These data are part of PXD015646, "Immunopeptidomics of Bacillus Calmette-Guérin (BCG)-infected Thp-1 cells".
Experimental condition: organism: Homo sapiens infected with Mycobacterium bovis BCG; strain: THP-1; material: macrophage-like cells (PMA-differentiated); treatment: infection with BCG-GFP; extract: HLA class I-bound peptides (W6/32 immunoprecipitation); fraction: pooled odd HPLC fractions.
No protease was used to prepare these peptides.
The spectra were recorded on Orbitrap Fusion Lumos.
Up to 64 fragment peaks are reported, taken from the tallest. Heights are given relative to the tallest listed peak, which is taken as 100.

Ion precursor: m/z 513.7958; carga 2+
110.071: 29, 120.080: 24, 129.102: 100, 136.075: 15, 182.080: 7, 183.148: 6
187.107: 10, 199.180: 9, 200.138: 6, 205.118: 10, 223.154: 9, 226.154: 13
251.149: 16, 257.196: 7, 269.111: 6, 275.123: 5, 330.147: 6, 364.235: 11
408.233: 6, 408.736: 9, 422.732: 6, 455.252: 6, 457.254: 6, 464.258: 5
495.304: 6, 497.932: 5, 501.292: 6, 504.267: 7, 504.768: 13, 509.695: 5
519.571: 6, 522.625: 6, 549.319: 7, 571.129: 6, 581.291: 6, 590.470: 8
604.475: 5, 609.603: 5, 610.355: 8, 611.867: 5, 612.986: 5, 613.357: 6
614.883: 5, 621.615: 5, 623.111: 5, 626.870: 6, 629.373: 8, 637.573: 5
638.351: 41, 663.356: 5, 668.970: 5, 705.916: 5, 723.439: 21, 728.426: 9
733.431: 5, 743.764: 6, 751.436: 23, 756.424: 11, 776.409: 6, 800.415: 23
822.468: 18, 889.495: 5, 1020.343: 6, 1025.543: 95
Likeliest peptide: ILHHHIASV (confidence 99%)
Mods: none
Calculated mass: 1025.5770 Da
Mass error: -0.0 ppm
Intensity explained: 33%
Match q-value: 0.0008
Neutral mass: 1025.577 Da
Ions assigned:
- 110.071: imm. H
- 187.107: y(2)-H2O
- 199.180: a(2)
- 205.118: y(2)
- 251.149: b(4)++
- 364.235: b(3)
- 455.252: b(8)++
- 457.254: y(8)++
- 501.292: b(4)
- 610.355: a(5)
- 638.351: b(5)
- 663.356: y(6)
- 723.439: a(6)
- 733.431: b(6)-H2O
- 751.436: b(6)
- 800.415: y(7)
- 822.468: b(7)